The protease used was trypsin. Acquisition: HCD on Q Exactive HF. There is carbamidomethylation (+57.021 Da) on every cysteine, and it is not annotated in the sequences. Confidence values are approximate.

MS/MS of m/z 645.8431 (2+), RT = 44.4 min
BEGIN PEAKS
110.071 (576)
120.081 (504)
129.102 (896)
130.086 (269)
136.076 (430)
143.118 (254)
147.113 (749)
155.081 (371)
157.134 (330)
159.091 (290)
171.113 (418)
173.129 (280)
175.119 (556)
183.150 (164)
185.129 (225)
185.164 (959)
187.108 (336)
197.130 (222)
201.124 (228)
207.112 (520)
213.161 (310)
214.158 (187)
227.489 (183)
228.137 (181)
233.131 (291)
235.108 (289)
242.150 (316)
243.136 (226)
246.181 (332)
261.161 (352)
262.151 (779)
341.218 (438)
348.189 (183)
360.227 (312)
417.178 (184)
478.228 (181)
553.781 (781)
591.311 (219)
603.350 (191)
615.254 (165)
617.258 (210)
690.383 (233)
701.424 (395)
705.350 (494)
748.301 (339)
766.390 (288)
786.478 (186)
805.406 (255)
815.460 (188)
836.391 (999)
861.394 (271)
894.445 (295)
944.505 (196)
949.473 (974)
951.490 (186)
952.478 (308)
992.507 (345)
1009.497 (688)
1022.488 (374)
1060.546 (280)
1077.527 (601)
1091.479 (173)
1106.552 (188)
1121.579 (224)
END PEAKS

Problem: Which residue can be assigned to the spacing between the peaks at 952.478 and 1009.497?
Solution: Gap: 57.019 | Match: glycine (G) | Residue mass: 57.021

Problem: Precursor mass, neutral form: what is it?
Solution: 1289.672 Da, from (m/z − 1.00728) × 2.

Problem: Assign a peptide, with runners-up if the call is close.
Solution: LAPGFDAEMIVK
Confidence: almost certain, 99%

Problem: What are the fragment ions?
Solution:
* 120.08 = F immonium
* 129.10 = y1-18
* 130.09 = y1-17
* 147.11 = y1
* 157.13 = a2
* 185.13 = b2
* 246.18 = y2
* 417.18 = int PGFD
* 553.78 = y10^2
* 617.26 = int PGFDAE
* 690.38 = y6
* 805.41 = y7
* 952.48 = y8
* 1009.50 = y9
* 1106.55 = y10

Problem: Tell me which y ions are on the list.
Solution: y1, y2, y6, y7, y8, y9 and y10.

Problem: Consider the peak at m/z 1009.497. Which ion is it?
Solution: That's y9 at m/z 1009.497, in other words the last 9 residues (GFDAEMIVK), charge 1+.